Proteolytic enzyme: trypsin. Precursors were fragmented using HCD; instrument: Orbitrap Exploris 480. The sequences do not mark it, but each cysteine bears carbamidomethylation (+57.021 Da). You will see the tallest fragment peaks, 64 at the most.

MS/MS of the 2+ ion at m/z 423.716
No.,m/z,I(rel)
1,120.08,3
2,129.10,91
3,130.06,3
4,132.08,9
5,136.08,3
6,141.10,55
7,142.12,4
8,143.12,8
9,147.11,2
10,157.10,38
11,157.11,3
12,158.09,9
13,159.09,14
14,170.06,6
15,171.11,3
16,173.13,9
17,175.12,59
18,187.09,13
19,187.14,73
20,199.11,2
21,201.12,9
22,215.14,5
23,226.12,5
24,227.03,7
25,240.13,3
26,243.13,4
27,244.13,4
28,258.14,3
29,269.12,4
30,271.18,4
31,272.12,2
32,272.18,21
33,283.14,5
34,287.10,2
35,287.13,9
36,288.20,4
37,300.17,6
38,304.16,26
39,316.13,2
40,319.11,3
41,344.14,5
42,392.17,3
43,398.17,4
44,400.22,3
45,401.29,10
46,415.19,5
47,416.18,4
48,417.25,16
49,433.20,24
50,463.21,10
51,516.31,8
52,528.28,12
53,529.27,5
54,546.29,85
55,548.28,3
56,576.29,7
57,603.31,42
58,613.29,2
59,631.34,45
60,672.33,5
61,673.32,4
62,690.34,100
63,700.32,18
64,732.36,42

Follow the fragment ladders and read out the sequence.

Precursor: m/z 423.716; charge: 2+; neutral mass: 845.417 Da.

Starting from water plus a proton (19.018), the y series reads from the C-terminus:
y1 175.12: +156.10 = R
y2 304.16: +129.04 = E
y3 433.20: +129.04 = E
y4 546.29: +113.09 = L/I
y5 603.31: +57.02 = G
y6 690.34: +87.03 = S
Intact peptide (MH+) less the final y ion: 156.08 = possibly R, or G + V (order not shown)

b ions: N-terminus first, starting mass one proton (1.007):
b(n) 157.10: +156.09 = possibly R, or G + V (order not shown)
b(n) 244.13: +87.03 = S

Sequence with mass gaps: <gap 156.09>SGLEER. Leu and Ile weigh the same, so both are written L.

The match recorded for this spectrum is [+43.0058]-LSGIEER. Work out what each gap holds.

156.09 = [+43.0058]-L (calculated 156.090)
Calculated mass 845.424 Da; observed 845.417 Da.

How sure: 0.90
Explained peaks: 129.10 a1, 143.12 GI-CO internal, 157.10 b1, 158.09 y1-NH3, 171.11 GI internal, 175.12 y1, 215.14 IE-CO internal, 226.12 b2-H2O, 240.13 SGI-H2O internal, 243.13 IE internal, 244.13 b2, 258.14 SGI internal, 283.14 b3-H2O, 287.13 y2-NH3, 304.16 y2, 415.19 y3-H2O, 416.18 y3-NH3, 433.20 y3, 528.28 y4-H2O, 546.29 y4, 603.31 y5, 690.34 y6